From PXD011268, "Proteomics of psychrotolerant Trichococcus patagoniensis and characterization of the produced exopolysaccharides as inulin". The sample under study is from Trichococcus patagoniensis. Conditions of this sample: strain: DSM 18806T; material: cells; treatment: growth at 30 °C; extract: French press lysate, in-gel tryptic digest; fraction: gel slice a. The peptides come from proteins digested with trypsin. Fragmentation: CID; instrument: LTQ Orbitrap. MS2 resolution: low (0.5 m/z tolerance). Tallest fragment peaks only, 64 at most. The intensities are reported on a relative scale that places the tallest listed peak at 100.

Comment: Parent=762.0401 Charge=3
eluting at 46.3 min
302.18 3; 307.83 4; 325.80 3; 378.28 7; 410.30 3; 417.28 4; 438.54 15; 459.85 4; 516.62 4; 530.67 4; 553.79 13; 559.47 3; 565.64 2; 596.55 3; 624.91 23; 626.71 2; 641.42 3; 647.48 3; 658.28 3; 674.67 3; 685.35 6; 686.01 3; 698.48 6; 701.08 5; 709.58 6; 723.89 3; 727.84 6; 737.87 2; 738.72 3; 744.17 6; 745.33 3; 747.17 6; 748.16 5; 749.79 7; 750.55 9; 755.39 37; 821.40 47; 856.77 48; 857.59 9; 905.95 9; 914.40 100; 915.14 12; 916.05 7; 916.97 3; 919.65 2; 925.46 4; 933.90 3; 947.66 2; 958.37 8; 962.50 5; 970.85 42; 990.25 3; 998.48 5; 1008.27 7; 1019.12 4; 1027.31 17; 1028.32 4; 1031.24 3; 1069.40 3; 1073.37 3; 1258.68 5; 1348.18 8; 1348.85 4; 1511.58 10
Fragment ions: y3 +T[Formyl]IR 417.28, y5 +QL 658.28, y6 +P 755.39, y6^2 378.28, y10 1258.68, y11^2 +H 698.48, y13^2 +MD 821.40, y14^2 +A 856.77, y15^2 +D 914.40, y16^2 +L 970.85, y17^2 +L 1027.31, b11^2 626.71, y5-NH3 641.42, b13-H2O 1511.58
Proposed sequence: ETLLDAMDHPENYPQLT[Formyl]IR (85%)
Mods: formylation on T17; Calculated mass: 2283.0841 Da; Precursor error: +6.3 ppm; Cleavages seen: 11 of 18; Taxon: Trichococcus patagoniensis